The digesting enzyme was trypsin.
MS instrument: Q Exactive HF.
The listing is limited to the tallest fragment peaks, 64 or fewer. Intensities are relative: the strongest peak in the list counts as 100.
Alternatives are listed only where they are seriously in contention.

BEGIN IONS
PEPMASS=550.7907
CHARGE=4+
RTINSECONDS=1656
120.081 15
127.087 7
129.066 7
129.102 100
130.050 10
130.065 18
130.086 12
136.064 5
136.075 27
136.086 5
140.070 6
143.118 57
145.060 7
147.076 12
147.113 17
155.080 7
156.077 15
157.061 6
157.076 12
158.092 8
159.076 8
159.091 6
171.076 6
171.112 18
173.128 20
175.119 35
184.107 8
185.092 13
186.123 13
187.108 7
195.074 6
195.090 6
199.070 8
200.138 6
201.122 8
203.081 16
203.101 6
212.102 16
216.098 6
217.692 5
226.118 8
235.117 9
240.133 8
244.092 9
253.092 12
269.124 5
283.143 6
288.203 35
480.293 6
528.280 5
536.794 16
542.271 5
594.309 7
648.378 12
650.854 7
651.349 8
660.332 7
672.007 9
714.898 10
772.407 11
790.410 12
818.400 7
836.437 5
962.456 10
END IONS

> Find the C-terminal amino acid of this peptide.
R (arginine).

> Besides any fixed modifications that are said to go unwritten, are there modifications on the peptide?
No modification to report.

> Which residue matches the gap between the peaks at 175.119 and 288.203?
The residue mass of leucine or isoleucine (L/I) is 113.084, which matches the gap of 113.084.

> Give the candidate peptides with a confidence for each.
AVQTEQDKLDQKRNEEIR (confidence 0.99)

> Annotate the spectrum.
a2 (143.118), y1-NH3 (158.092), b2 (171.112), y1 (175.119), y2 (288.203), y4-H2O (528.280), y8²⁺ (536.794), y9²⁺ (594.309), y10²⁺ (650.854), y5 (660.332), y11²⁺ (714.898), y12²⁺ (772.407), y13²⁺ (836.437)

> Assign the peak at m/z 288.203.
The peak at m/z 288.203 is y2: the last 2 residues (IR), charge 1+.

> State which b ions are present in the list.
b2.